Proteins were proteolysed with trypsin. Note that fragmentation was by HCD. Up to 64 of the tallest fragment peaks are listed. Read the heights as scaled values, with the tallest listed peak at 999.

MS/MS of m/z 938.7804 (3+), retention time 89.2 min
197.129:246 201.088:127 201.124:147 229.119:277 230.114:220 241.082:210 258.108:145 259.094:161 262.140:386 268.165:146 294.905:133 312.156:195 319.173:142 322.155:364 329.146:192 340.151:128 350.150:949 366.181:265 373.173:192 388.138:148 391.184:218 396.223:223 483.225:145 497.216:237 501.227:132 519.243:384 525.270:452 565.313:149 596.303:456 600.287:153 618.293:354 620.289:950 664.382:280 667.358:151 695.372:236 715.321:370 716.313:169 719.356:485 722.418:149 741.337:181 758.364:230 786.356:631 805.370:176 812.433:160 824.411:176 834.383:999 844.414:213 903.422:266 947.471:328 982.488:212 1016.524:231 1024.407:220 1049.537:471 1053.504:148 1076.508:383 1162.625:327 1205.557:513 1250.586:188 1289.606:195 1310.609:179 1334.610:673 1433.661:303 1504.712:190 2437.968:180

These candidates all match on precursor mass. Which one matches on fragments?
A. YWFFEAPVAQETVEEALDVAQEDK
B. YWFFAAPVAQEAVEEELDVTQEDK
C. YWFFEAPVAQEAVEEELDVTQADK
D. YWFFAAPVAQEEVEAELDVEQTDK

B, that is, YWFFAAPVAQEAVEEELDVTQEDK.

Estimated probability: 99%
Labelled peaks: 262.140 = y2; 391.184 = y3; 519.243 = y4; 620.289 = y5; 719.356 = y6; 834.383 = y7; 947.471 = y8; 1076.508 = y9; 1205.557 = y10; 1334.610 = y11; 1433.661 = y12; 1504.712 = y13; 350.150 = b2; 497.216 = b3; 715.321 = b5; 786.356 = b6; 982.488 = b8; 1053.504 = b9; 1310.609 = b11; 373.173 = y3-H2O; 501.227 = y4-H2O; 322.155 = a2; 758.364 = a6; 197.129 = int PV; 201.088 = int EA; 201.124 = int VT; 229.119 = int VE; 230.114 = int TQ; 241.082 = int EE-H2O; 258.108 = int QE; 259.094 = int EE; 268.165 = int APV; 329.146 = int AQE; 366.181 = int FFA; 388.138 = int EEE; 396.223 = int PVAQ; 525.270 = int PVAQE; 596.303 = int PVAQEA